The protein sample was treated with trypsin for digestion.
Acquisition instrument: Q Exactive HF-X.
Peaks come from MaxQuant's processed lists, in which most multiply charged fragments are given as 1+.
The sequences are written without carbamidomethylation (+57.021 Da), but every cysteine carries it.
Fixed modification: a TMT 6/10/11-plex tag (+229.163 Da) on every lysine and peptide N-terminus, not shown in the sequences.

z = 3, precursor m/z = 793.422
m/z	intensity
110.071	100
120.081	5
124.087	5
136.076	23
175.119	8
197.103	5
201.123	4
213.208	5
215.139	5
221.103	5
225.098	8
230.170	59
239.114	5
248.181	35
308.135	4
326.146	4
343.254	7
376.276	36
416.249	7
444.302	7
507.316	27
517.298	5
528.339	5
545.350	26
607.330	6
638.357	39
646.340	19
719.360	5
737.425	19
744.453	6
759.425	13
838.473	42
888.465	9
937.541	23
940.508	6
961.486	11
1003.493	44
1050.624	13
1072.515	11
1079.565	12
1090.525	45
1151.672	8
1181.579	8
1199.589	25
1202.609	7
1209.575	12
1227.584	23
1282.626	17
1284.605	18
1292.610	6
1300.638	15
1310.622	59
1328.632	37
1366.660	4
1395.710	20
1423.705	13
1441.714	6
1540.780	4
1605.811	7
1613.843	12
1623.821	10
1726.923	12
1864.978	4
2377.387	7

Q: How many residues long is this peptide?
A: Residues: 16.

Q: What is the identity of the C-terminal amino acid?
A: It is lysine (K).

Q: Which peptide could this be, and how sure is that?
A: WTEIEDSHTLVTVMMK (0.99)

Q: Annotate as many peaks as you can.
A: 110.071 Imm-H | 230.170 whole tag | 1310.622 b9-H2O | 1090.525 b7 | 1003.493 b6 | 838.473 y5 | 638.357 y3 | 1328.632 b9 | 376.276 y1 | 507.316 y2 | 1199.589 a8 | 937.541 y6 | 1227.584 b8 | 646.340 b3 | 737.425 y4 | 1300.638 a9 | 1050.624 y7 | 1423.705 b10-H2O | 759.425 b4 | 1209.575 b8-H2O | 1072.515 b7-H2O | 1623.821 b12-H2O | 888.465 b5 | 1151.672 y8 | 225.098 int(SH) | 416.249 b1 | 1441.714 b10 | 517.298 b2 | 215.139 int(TL) | 239.114 int(HT) | 197.103 int(SH-CO) | 221.103 int(HT-H2O) | 326.146 int(SHT) | 1540.780 b11 | 308.135 int(SHT-H2O) | 201.123 int(VT)

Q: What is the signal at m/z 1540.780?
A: What appears at m/z 1540.780 is b11, namely the first 11 residues (WTEIEDSHTLV), charge 1+.